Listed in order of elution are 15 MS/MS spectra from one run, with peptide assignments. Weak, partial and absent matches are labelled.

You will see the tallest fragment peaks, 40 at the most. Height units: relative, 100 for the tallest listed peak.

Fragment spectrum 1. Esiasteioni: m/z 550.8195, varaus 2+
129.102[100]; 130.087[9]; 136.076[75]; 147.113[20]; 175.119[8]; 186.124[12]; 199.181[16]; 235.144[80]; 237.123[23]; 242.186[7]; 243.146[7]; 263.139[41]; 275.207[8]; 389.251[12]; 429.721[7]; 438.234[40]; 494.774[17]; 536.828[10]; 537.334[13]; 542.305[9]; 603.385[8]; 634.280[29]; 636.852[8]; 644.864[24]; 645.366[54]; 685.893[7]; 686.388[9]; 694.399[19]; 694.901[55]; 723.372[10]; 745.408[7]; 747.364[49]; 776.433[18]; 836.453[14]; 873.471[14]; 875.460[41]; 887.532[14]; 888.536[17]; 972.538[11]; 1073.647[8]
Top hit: KVQELVDAAK
Estimated confidence: fairly confident
Chemical formula: C48H85N13O16
Assigned peaks: y1-H2O = 129.102, y1 = 147.113, y8 = 873.471, y9 = 972.538, y1-NH3 = 130.087, p-NH3++ = 542.305, y7 = 745.408

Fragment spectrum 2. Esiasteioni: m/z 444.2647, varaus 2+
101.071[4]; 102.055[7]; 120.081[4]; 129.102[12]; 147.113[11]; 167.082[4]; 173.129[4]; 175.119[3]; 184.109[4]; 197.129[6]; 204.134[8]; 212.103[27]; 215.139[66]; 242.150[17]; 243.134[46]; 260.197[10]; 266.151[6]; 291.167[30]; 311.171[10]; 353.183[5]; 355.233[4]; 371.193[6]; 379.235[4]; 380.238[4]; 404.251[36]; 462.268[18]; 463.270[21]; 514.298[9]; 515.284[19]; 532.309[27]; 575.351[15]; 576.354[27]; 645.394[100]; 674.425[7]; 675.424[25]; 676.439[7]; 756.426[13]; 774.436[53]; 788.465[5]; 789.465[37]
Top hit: LEIQLSGK
Estimated confidence: confident
Chemical formula: C39H70N10O13
Assigned peaks: y6 = 645.394, a2 = 215.139, y7 = 774.436, b2 = 243.134, y4 = 404.251, y3 = 291.167, y5 = 532.309, y5-NH3 = 515.284, int(IQ) = 242.150, y7-H2O = 756.426, y1-H2O = 129.102, y1 = 147.113, y5-H2O = 514.298, y2 = 204.134, imm E = 102.055, int(EIQ) = 371.193, int(EIQ-H2O) = 353.183, int(IQL) = 355.233, imm Q = 101.071

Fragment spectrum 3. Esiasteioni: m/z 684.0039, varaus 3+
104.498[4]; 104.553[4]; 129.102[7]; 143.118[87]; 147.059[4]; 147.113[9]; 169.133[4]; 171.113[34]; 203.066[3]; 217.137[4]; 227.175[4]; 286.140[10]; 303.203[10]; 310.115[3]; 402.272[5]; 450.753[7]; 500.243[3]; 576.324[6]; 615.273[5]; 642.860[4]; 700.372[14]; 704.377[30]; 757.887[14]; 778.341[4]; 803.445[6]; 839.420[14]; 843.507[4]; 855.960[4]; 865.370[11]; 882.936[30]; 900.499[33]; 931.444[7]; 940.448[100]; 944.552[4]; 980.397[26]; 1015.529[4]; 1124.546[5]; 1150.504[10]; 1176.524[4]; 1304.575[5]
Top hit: AVDSYDDRIDPVGAC[+71.0371]VGVK
Estimated confidence: fairly confident
Assigned peaks: y17++ = 940.448, a2 = 143.118, b2 = 171.113, y9 = 900.499, y16++ = 882.936, y7 = 704.377, y13++ = 700.372, y15++ = 839.420, y14++ = 757.887, b10 = 1150.504, y3 = 303.203, b3 = 286.140, y1 = 147.113, y17-H2O++ = 931.444, y9++ = 450.753, y1-H2O = 129.102, y5 = 576.324, y8 = 803.445, y4 = 402.272, b11-H2O++ = 615.273, y12++ = 642.860, y10 = 1015.529, int(DS) = 203.066, int(DDRI) = 500.243

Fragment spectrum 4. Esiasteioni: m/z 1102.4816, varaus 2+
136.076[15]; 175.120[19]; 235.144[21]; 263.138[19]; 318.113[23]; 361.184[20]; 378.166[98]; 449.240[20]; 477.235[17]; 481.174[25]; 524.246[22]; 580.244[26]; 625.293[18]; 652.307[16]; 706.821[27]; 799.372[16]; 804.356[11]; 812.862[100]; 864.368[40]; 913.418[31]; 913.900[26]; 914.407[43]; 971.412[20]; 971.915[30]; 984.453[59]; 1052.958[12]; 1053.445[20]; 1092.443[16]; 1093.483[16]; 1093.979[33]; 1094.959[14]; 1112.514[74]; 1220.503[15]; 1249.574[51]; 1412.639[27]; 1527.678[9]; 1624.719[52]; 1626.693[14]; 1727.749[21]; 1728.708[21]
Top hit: VYDVCPDYHQANFQYGER
Estimated confidence: fairly confident
Assigned peaks: y13++ = 812.862, b3 = 378.166, y9 = 1112.514, y8 = 984.453, y13 = 1624.719, y10 = 1249.574, y15++ M+1 = 914.407, y14++ = 864.368, p-H2O++ M+1 = 1093.979, y7 = 913.418, y16++ M+1 = 971.915, y11++ = 706.821, y11 = 1412.639, b5 = 580.244, y15++ = 913.900, int(YDVC) = 481.174, int(DVC) = 318.113, y4 = 524.246, a2 = 235.144, y16++ = 971.412, y3 = 361.184, a4 = 449.240, b2 = 263.138, y1 = 175.120, y10++ = 625.293, b4 = 477.235, y6 = 799.372, y5 = 652.307, b9 = 1092.443, p-H2O++ = 1093.483, imm Y = 136.076, b10 = 1220.503, y13-NH3++ = 804.356, y12 = 1527.678

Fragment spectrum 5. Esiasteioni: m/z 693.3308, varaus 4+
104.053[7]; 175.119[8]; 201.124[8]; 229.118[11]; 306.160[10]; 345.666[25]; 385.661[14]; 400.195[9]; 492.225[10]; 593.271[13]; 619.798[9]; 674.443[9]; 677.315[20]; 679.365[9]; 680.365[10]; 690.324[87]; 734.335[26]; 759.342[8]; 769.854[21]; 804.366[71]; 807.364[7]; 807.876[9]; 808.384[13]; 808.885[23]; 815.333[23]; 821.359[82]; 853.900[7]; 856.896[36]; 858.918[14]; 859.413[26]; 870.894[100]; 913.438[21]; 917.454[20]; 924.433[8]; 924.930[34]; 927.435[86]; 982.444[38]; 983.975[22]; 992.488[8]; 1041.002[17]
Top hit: RQDGSYIRFDDNACVLLNPTGEMR
Estimated confidence: fairly confident
Assigned peaks: b15++ = 870.894, y6 = 690.324, b16++ = 927.435, b14++ = 821.359, y7 = 804.366, b12++ = 734.335, y6++ = 345.666, b17++ = 983.975, b13++ = 769.854, y8 = 917.454, b11++ = 677.315, b18++ = 1041.002, y5 = 593.271, y4 = 492.225, y2 = 306.160, b3 = 400.195, b10++ = 619.798, y1 = 175.119, imm M = 104.053

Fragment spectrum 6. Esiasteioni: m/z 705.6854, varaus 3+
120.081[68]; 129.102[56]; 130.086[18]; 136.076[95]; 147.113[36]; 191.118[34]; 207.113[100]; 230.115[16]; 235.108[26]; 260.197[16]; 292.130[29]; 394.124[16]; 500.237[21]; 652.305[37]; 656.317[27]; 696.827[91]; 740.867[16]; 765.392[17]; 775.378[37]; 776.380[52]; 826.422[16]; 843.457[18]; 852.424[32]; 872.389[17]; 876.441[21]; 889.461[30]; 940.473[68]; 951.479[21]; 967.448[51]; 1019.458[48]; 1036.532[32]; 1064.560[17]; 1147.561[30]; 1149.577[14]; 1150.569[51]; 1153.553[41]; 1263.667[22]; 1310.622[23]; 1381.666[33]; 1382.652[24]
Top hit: AYGATVAVAYKFTDNFYGR at M+1
Estimated confidence: confident
Chemical formula: C99H140N24O28
Assigned peaks: a2 = 207.113, imm Y = 136.076, y17++ = 940.473, imm F = 120.081, y13++ = 776.380, y8 = 1019.458, y11 = 1381.666, y9 = 1147.561, b3 = 292.130, y5 = 656.317, b2 = 235.108, y10 = 1310.622, y15++ = 876.441, y7 = 872.389, int(GAT) = 230.115, y12++ = 740.867

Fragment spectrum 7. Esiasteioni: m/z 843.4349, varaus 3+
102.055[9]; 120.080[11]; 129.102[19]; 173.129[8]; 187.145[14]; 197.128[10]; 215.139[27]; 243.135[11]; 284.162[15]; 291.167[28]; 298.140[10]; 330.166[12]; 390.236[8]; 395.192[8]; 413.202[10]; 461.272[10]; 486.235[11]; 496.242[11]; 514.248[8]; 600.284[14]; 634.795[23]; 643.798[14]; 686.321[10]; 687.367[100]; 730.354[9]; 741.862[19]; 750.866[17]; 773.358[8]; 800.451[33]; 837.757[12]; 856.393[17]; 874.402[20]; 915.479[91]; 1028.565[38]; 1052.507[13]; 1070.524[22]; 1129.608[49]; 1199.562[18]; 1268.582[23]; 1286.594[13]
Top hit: EIDGVKCEPVESLTIDLPEAVSGK
Estimated confidence: fairly confident
Assigned peaks: y7 = 687.367, y9 = 915.479, y11 = 1129.608, y10 = 1028.565, y8 = 800.451, y3 = 291.167, a2 = 215.139, b12-H2O = 1268.582, b12-H2O++ = 634.795, b10 = 1070.524, b8 = 874.402, b14-H2O++ = 741.862, y1-H2O = 129.102, b11 = 1199.562, b8-H2O = 856.393, b14++ = 750.866, b11++ = 600.284, b12++ = 643.798, b12 = 1286.594, b10-H2O = 1052.507, a3 = 330.166, p-NH3+++ = 837.757, b5-H2O = 496.242, b2 = 243.135, y5 = 461.272, int(PEA) = 298.140, int(PVES) = 413.202, int(PV) = 197.128, a1 = 102.055, y4 = 390.236, b5 = 514.248

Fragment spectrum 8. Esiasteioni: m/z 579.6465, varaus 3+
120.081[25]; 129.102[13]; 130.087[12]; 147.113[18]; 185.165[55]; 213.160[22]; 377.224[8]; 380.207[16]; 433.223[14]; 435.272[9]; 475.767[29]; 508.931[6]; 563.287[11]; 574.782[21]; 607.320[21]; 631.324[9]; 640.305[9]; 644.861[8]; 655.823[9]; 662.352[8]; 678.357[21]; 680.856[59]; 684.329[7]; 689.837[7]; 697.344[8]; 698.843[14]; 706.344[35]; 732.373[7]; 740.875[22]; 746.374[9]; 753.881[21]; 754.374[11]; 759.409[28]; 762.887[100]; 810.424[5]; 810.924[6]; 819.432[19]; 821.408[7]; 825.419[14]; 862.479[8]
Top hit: VIITITEGIPVADMVK + a calcium ion in place of two protons (+37.947 Da) (site open)
Estimated confidence: fairly confident
Assigned peaks: y14++ = 762.887, a2 = 185.165, y13++ = 706.344, y7 = 759.409, b2 = 213.160, y14-H2O++ = 753.881, y15++ = 819.432, y1 = 147.113, y7++ = 380.207, y1-H2O = 129.102, y1-NH3 = 130.087, y5 = 563.287, y14-NH3++ = 754.374, y12++ = 655.823, y6 = 662.352, y13-H2O++ = 697.344, y3 = 377.224, y15-NH3++ = 810.924, y14+++ = 508.931, y15-H2O++ = 810.424

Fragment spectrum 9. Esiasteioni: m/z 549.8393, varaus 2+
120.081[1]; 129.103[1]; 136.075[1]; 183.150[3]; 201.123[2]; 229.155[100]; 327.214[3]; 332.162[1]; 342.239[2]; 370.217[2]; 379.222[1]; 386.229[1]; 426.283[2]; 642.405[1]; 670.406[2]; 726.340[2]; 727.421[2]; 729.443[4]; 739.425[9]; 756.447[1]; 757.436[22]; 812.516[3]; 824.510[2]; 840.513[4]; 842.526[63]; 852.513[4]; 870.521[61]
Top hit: AVRVPFSLPI
Estimated confidence: confident
Chemical formula: C53H87N13O12
Assigned peaks: y2 = 229.155, a8 = 842.526, b8 = 870.521, b7 = 757.436, b7-H2O = 739.425, b8-H2O = 852.513, a7 = 729.443, b3 = 327.214, b6 = 670.406, b4 = 426.283, y3 = 342.239, int(SL) = 201.123, b7-H2O++ = 370.217, b7++ = 379.222, imm F = 120.081, a6 = 642.405, int(PFS) = 332.162

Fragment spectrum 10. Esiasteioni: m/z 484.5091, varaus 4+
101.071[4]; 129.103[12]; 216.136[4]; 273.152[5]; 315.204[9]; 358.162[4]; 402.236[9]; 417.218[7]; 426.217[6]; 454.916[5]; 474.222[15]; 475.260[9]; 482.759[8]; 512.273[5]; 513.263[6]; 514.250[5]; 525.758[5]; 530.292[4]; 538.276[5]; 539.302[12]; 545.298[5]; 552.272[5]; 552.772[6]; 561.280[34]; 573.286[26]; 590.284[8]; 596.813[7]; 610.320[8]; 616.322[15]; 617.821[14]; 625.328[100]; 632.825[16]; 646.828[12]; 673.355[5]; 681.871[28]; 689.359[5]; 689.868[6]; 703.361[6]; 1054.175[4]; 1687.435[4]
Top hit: no confident match

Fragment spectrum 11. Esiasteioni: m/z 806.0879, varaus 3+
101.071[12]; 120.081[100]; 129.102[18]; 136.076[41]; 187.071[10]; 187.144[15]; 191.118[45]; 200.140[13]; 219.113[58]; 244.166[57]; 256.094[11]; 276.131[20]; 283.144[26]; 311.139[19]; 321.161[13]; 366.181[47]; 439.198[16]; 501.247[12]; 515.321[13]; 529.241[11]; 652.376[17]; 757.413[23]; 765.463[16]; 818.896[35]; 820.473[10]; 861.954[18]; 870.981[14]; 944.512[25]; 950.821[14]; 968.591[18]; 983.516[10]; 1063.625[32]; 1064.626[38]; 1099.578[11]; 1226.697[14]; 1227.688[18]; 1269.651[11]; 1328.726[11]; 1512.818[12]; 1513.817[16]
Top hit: AFFYFQVAN[+0.9840]TYGGAILHTGIPK
Estimated confidence: leaning
Competing matches: AFFYFQ[+0.9840]VANTYGGAILHTGIPK (doubtful)
Too few site-determining ions to place the modification firmly.
Assigned peaks (top candidate): imm F = 120.081, b2 = 219.113, y2 = 244.166, b3 = 366.181, a2 = 191.118, imm Y = 136.076, y11 M+1 = 1064.626, y11 = 1063.625, int(FY-CO) = 283.144, y18++ = 944.512, y15++ = 757.413, int(FY) = 311.139, y1-H2O = 129.102, y17-H2O++ = 861.954, y6 = 652.376, y7 = 765.463, int(YFQ) = 439.198, y15 = 1513.817, y17++ = 870.981, y12 = 1226.697, y5 = 515.321, imm Q = 101.071, b4 = 529.241, y20++ = 1099.578, int(AN[+0.9840]) = 187.071

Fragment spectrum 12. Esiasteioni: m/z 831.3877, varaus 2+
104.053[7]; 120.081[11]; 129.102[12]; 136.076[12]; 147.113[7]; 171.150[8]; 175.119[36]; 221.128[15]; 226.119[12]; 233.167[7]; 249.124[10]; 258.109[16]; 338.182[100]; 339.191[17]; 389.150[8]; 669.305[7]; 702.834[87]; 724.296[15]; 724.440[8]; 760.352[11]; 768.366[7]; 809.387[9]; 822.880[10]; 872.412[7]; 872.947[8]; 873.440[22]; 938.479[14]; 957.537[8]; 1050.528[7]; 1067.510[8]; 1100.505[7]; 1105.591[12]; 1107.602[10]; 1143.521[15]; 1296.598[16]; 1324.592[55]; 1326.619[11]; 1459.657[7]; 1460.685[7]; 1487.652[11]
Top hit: AADMIAEAVVAMEYR + a sodium ion in place of a proton (+21.982 Da) (site open)
Estimated confidence: fairly confident
Assigned peaks: y2 = 338.182, y12++ = 702.834, b13 = 1324.592, y1 = 175.119, b3 = 258.109, a13 = 1296.598, b7 = 724.296, y10-NH3 = 1143.521, y8 = 938.479, imm Y = 136.076, y13++ = 760.352, b14 = 1487.652, p-NH3++ = 822.880, b4 = 389.150, y6 = 768.366, y5 = 669.305, imm M = 104.053, a14 = 1459.657

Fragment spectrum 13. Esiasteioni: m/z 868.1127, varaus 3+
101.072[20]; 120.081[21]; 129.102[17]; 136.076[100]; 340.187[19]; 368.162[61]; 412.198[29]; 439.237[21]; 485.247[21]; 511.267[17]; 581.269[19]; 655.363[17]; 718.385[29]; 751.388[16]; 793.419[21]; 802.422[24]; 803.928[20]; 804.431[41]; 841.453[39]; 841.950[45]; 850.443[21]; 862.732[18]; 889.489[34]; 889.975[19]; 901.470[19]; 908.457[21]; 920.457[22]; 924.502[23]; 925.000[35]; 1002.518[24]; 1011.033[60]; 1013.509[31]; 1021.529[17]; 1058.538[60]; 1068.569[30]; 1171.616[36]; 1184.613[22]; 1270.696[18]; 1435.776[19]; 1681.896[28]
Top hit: FGYVNPELPWQVLGAQFAVSNHK at M+1
Estimated confidence: fairly confident
Chemical formula: C123H177N31O32
Assigned peaks: imm Y = 136.076, b3 = 368.162, y10 = 1058.538, y18++ = 1011.033, y15++ M+1 = 841.950, y15++ = 841.453, y11 = 1171.616, y16-NH3++ = 889.489, int(PWQ) = 412.198, y15 = 1681.896, y18-NH3++ = 1002.518, y7 = 802.422, b8 = 920.457, imm F = 120.081, y4 = 485.247, imm Q = 101.072, int(PEL) = 340.187, b5 = 581.269, y12 = 1270.696, y1-H2O = 129.102, int(PWQV) = 511.267, y6 = 655.363

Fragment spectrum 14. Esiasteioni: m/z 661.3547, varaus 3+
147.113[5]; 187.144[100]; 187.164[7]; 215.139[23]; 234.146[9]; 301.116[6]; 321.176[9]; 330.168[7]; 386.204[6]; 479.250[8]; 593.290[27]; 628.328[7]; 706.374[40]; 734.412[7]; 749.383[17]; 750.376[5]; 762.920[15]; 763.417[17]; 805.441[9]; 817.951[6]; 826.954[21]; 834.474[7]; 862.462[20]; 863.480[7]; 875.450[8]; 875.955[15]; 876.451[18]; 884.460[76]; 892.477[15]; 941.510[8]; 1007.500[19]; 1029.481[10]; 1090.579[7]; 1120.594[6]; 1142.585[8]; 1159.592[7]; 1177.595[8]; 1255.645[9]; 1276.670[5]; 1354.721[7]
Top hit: TLDQGLVLLDSVINSASSK plus a sodium ion in place of a proton (+21.982 Da), site not determined
Estimated confidence: fairly confident
Assigned peaks: a2 = 187.144, y17++ = 884.460, y7 = 706.374, y6 = 593.290, b2 = 215.139, y16++ = 826.954, y17-NH3++ M+1 = 876.451, y15++ M+1 = 763.417, y9 = 892.477, y15++ = 762.920, y17-NH3++ = 875.955, y10 = 1029.481, y8 = 805.441, y3 = 321.176, y12 = 1255.645, y2 = 234.146, y5 = 479.250, y11 = 1142.585, y9-NH3 = 875.450, b11 = 1177.595, y13 = 1354.721, b6 = 628.328, b10 = 1090.579, y14++ = 734.412, b11-H2O = 1159.592, b3 = 330.168, int(DQG) = 301.116, int(INSA) = 386.204, y16-H2O++ = 817.951, y1 = 147.113, b12 = 1276.670

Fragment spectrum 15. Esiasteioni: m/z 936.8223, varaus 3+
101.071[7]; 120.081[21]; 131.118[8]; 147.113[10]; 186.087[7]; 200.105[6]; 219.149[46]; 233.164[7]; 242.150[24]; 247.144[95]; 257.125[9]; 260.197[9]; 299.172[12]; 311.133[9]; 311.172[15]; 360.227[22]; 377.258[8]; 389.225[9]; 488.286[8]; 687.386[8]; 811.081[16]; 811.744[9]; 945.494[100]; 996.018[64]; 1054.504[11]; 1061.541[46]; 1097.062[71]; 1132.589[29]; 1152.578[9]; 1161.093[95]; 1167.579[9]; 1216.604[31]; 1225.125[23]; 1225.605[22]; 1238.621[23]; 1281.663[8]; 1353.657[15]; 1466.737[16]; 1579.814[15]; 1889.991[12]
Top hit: VFLQGAAMTPNVLIDALCNRYEELK
Estimated confidence: fairly confident
Assigned peaks: y16++ = 945.494, y21++ = 1161.093, b2 = 247.144, y19++ = 1097.062, y17++ = 996.018, a2 = 219.149, y18++ = 1061.541, y22-NH3++ = 1216.604, y20++ = 1132.589, int(LQ) = 242.150, y10 = 1238.621, y22++ = 1225.125, b3 = 360.227, imm F = 120.081, y12 = 1466.737, int(PNV) = 311.172, y11 = 1353.657, y13 = 1579.814, int(LQG) = 299.172, y16 = 1889.991, y8 = 1054.504, y1 = 147.113, y21-NH3++ = 1152.578, y9 = 1167.579, int(QGA) = 257.125, y2 = 260.197, b4 = 488.286, b7 = 687.386, y23++ = 1281.663, imm Q = 101.071, int(QG) = 186.087, int(GAA) = 200.105

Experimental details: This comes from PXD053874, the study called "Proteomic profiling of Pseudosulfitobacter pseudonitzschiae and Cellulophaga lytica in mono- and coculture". Organisms in this study: Cellulophaga lytica and Pseudosulfitobacter pseudonitzschiae. Cells harvested from RMAR agar plates, lysed in SDS/DTT buffer by sonication, digested using protein aggregation capture on microparticles; nano-LC (nLC1000) Orbitrap Exploris 480 data-dependent MS/MS, label-free quantification with MaxQuant. Recorded for this sample: material: cells from agar colonies; medium: RMAR agar (1.2% agar). Proteins were proteolysed with trypsin. Data were collected with HCD fragmentation on Orbitrap Exploris 480.